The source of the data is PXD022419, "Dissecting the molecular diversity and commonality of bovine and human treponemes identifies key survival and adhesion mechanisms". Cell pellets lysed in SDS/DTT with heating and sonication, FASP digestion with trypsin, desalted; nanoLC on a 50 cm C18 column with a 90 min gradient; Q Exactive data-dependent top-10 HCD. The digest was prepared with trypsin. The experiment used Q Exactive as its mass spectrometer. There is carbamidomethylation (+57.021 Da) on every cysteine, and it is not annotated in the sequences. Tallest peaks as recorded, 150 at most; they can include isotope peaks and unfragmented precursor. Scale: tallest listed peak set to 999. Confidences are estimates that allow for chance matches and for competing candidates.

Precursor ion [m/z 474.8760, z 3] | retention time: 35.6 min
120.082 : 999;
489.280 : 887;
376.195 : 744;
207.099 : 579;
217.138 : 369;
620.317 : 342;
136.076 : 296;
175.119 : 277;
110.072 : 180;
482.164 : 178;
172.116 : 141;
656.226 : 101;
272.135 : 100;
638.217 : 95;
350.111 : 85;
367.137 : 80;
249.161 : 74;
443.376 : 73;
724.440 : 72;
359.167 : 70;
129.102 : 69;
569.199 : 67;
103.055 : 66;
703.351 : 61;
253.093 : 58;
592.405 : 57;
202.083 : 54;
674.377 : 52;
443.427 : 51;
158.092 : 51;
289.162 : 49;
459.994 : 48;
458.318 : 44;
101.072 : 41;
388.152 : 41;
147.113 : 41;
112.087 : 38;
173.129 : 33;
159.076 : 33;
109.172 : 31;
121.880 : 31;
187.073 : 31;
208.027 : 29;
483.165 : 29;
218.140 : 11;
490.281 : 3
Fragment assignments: 175.119 -> y_1 | 289.162 -> y_2 | 376.195 -> y_3 | 489.280 -> y_4 | 620.317 -> y_5 | 367.137 -> b_3 | 482.164 -> b_4 | 569.199 -> b_5 | 656.226 -> b_6 | 158.092 -> y_1-NH3 | 272.135 -> y_2-NH3 | 359.167 -> y_3-NH3 | 350.111 -> b_3-NH3 | 638.217 -> b_6-H2O | 202.083 -> a_2 | 253.093 -> internal HD | 110.072 -> immonium H | 112.087 -> immonium R-NH3 | 120.082 -> immonium F | 483.165 -> b_4 13C | 490.281 -> y_4 13C
ID: DNHDSSFMLSNR 0.99
Monoisotopic mass: 1421.5994 Da; Share of listed intensity explained: 65%; Bonds covered: 9 of 11; Source protein: Malate dehydrogenase (Oxaloacetate-decarboxylating) (HMPREF9195_00503, A0AA87NTG2); Neutral mass: 1421.606 Da